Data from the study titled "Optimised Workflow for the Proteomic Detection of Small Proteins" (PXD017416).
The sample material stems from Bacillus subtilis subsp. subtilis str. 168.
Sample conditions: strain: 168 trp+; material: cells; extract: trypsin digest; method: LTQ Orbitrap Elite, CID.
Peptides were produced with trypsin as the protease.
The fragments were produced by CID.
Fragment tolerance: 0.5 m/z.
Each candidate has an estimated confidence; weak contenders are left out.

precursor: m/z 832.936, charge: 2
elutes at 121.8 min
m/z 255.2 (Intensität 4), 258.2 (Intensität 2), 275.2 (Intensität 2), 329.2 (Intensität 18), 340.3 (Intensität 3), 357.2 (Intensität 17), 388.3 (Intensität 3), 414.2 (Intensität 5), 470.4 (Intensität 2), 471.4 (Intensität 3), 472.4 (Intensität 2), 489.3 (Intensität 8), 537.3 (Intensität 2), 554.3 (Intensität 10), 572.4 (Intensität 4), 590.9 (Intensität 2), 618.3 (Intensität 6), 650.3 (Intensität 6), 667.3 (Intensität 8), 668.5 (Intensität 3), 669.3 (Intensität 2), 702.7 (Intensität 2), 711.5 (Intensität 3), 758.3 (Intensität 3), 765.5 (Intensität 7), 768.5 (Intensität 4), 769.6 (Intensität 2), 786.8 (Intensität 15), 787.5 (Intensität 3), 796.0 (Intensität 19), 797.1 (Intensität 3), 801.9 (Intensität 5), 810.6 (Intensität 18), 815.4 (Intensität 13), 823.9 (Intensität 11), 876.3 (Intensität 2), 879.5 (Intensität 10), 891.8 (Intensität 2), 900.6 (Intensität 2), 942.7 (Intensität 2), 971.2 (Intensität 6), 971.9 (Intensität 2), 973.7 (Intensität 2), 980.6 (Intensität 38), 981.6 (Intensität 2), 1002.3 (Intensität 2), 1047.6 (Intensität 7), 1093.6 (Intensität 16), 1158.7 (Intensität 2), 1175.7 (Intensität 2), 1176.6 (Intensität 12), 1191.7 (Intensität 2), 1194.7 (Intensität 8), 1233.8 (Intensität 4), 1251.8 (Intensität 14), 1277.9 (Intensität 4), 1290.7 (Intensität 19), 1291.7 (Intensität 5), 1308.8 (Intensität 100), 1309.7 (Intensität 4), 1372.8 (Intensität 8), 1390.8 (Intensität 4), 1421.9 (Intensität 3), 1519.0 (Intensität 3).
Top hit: [Carbamidomethyl]-WLGGTLTNFETIQK (80%)
Measured neutral mass: 1663.857 Da
Fragment ions: 258.2 y2-17, 275.2 y2, 329.2 a2, 357.2 b2, 388.3 y3, 414.2 b3, 489.3 y4, 554.3 b5-18, 572.4 b5, 618.3 y5, 667.3 b6-18, 711.5 y13^2, 765.5 y6, 768.5 b7-18, 769.6 b7-18 13C, 823.9 parent-18^2, 879.5 y7, 900.6 b8, 980.6 y8, 981.6 y8 13C, 1047.6 b9, 1093.6 y9, 1158.7 b10-18, 1176.6 b10, 1194.7 y10, 1233.8 y11-18, 1251.8 y11, 1290.7 y12-18, 1308.8 y12, 1309.7 y12 13C, 1372.8 b12-18, 1390.8 b12, 1421.9 y13